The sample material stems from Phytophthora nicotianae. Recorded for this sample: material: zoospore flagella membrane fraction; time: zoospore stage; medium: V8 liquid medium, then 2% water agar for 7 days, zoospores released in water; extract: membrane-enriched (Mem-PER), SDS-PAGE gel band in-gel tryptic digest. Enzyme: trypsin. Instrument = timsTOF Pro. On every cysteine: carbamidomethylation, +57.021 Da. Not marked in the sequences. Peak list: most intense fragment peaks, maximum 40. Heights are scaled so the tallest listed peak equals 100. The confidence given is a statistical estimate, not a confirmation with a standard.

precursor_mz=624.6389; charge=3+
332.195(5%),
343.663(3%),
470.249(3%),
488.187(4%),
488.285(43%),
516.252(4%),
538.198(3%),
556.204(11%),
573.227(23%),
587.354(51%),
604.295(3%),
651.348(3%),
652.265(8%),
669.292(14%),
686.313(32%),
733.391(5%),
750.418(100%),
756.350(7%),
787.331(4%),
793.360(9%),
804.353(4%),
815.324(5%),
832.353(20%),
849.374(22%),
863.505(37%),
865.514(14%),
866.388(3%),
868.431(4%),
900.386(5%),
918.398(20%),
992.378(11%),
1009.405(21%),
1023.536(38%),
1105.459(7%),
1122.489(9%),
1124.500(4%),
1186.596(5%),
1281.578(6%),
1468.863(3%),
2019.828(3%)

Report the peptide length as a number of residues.
Peptide length = 16 residues.

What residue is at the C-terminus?
It is lysine (K).

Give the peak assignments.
{"y3": 332.195, "y5": 488.285, "y6": 587.354, "y7": 750.418, "y8": 863.505, "y9": 1023.536, "y10": 1186.596, "b5": 573.227, "b6": 686.313, "b7": 849.374, "b8": 1009.405, "b9": 1122.489, "y7-NH3": 733.391, "b5-NH3": 556.204, "b6-NH3": 669.292, "b7-NH3": 832.353, "b8-NH3": 992.378, "b9-NH3": 1105.459}

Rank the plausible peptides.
{"DTNNQLYCIYVGVGQK": "99%"}

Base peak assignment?
The ion observed at m/z 750.418 is y7. It represents the last 7 residues (YVGVGQK), charge 1+.

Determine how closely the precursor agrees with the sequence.
The mass error is +3.5 ppm, as the calculated m/z is 624.6367.

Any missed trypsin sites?
Count: 0.

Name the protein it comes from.
ATP synthase subunit alpha (atp1, A0A222AK68), residues 192 to 207.